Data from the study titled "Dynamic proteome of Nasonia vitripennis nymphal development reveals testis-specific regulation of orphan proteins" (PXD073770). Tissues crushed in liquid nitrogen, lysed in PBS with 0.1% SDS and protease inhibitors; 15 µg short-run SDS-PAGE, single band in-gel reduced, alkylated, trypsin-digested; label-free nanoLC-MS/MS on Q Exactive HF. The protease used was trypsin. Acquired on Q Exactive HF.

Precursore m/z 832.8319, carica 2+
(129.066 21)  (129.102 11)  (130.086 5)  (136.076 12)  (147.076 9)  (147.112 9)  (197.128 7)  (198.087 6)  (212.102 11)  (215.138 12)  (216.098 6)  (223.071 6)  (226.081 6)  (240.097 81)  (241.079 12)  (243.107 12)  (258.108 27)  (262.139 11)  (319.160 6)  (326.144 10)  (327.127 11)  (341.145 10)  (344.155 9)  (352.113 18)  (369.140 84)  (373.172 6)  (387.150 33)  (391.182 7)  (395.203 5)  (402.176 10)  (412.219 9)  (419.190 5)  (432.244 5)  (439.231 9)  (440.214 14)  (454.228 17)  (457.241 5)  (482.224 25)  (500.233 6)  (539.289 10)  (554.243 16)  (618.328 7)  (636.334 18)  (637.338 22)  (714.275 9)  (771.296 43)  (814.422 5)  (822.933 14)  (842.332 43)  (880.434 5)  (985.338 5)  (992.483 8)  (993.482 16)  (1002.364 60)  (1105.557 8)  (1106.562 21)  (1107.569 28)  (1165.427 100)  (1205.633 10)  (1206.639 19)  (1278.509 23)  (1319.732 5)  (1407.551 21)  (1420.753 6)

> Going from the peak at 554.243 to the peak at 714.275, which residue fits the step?
A gap of 160.032 fits cysteine (C) with carbamidomethylation, residue mass 160.031.

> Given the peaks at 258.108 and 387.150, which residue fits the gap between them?
It works out to 129.042, which fits glutamate (E) (residue mass 129.043).

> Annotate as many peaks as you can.
mz,ion
147.112,y1+
262.139,y2+
391.182,y3+
554.243,y4+
714.275,y5+
771.296,y6+
842.332,y7+
1002.364,y8+
1165.427,y9+
1278.509,y10+
1407.551,y11+
258.108,b2+
387.150,b3+
500.233,b4+
129.102,y1-H2O+
130.086,y1-NH3+
373.172,y3-H2O+
985.338,y8-NH3+
240.097,b2-H2O+
241.079,b2-NH3+
369.140,b3-H2O+
482.224,b4-H2O+
129.066,int(AG)
136.076,imm Y

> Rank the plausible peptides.
EQEIYC[Carbamidomethyl]AGC[Carbamidomethyl]YEDK
How sure: 0.99

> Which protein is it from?
Uncharacterized protein (A0A7M7ING5), residues 988 to 1000 (other genes whose proteins hold it: 12).

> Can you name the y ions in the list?
y1, y2, y3, y4, y5, y6, y7, y8, y9, y10 and y11.

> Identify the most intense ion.
Peak at m/z 1165.427, assigned y9+: the last 9 residues (YCAGCYEDK), charge 1+.